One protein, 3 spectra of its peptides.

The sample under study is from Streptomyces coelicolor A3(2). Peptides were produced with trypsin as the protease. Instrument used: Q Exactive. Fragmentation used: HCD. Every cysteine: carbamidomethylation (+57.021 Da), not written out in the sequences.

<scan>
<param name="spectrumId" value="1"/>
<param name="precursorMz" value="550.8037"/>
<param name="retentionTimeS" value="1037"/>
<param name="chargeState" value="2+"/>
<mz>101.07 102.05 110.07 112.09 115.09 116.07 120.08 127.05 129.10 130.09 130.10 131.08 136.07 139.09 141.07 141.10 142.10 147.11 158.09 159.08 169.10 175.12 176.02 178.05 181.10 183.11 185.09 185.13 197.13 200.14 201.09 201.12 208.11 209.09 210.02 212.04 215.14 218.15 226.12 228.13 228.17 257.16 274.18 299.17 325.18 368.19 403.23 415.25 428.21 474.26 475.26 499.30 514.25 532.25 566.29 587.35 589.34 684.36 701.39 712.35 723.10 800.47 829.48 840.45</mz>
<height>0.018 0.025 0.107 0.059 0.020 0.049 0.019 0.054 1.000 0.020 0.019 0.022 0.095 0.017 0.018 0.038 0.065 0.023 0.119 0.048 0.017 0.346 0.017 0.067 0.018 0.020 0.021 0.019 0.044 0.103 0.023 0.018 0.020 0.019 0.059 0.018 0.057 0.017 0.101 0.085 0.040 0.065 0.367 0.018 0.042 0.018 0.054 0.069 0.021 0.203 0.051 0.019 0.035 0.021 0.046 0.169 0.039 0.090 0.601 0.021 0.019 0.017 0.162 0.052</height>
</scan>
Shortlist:
* GDVKNIAEVR: 99%
Peaks accounted for:
ion	m/z
immonium E	102.05
immonium R-NH3	112.09
y1-NH3	158.09
y1	175.12
internal IA	185.13
internal NI-CO	200.14
internal AE	201.09
internal NI	228.13
internal VK	228.17
y2-NH3	257.16
y2	274.18
internal NIA	299.17
y3	403.23
y7^2	415.25
internal NIAE	428.21
y4	474.26
y5	587.35
y6-NH3	684.36
y6	701.39
y7	829.48

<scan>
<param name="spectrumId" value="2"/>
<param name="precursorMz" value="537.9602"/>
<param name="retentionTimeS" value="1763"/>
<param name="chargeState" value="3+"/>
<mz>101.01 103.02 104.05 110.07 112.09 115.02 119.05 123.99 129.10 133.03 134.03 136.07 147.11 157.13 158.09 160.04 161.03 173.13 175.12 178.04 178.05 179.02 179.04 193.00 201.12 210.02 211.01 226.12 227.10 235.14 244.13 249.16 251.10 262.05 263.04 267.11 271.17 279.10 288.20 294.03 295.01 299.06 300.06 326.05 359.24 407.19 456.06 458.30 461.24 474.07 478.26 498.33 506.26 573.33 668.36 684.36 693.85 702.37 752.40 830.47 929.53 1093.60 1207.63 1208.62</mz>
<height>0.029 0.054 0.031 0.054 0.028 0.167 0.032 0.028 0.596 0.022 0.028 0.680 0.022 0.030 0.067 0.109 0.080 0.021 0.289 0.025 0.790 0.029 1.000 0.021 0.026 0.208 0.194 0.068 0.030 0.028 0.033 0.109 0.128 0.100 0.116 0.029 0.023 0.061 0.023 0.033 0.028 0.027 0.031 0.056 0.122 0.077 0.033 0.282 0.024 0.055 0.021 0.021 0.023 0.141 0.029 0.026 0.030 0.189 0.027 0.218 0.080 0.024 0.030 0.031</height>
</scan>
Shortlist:
* LYKDYVKEDVAIR: 99%
Peaks accounted for:
ion	m/z
immonium R-NH3	112.09
immonium Y	136.07
y1-NH3	158.09
y1	175.12
a2	249.16
y2-NH3	271.17
y2	288.20
y3	359.24
internal YKD	407.19
y4	458.30
y5	573.33
y11^2	668.36
y6-H2O	684.36
y6	702.37
y7	830.47
y8	929.53
y10	1207.63

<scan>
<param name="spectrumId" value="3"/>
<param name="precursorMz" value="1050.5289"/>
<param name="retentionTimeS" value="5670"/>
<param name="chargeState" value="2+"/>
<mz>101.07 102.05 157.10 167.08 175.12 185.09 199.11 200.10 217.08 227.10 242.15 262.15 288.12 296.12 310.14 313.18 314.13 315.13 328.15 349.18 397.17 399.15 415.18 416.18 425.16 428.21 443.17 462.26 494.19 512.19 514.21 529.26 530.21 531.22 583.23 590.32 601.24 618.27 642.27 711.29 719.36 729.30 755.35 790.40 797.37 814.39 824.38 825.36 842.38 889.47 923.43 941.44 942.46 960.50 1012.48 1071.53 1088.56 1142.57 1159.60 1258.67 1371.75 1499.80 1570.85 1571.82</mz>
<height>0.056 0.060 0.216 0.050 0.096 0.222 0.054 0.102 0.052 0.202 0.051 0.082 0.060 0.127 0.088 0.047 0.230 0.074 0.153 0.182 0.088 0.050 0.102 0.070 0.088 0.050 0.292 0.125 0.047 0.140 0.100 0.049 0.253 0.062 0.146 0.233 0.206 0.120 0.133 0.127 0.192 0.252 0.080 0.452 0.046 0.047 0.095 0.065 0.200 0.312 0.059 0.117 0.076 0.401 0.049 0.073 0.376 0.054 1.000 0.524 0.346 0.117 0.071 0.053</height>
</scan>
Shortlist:
* SPETDAQLVAQAVAEQLSSR: 99%
Peaks accounted for:
ion	m/z
immonium Q	101.07
immonium E	102.05
a2	157.10
b2-H2O	167.08
y1	175.12
b2	185.09
internal PE-CO	199.11
internal AQ	200.10
internal TD	217.08
internal PE	227.10
internal QL	242.15
y2	262.15
internal TDA	288.12
b3-H2O	296.12
internal PET-H2O	310.14
internal AQL	313.18
b3	314.13
internal DAQ	315.13
internal PET	328.15
y3	349.18
b4-H2O	397.17
b4	415.18
internal TDAQ	416.18
internal DAQL	428.21
internal PETD	443.17
y4	462.26
b5-H2O	512.19
internal PETDA	514.21
b5	530.21
b6-H2O	583.23
y5	590.32
b6	601.24
internal PETDAQ	642.27
b7-H2O	711.29
y6	719.36
b7	729.30
y7	790.40
a8	814.39
b8-H2O	824.38
b8	842.38
y8	889.47
b9-H2O	923.43
b9	941.44
y9	960.50
b10	1012.48
y10-NH3	1071.53
y10	1088.56
y11-NH3	1142.57
y11	1159.60
y12	1258.67
y13	1371.75
y14	1499.80
y15	1570.85

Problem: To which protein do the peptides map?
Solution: Small ribosomal subunit protein uS3 (rpsC, Q9L0D4).

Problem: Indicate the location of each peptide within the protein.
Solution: LYKDYVKEDVAIR (27-39), SPETDAQLVAQAVAEQLSSR (107-126), GDVKNIAEVR (204-213).

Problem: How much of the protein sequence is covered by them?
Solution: 43 of 277 residues (16%).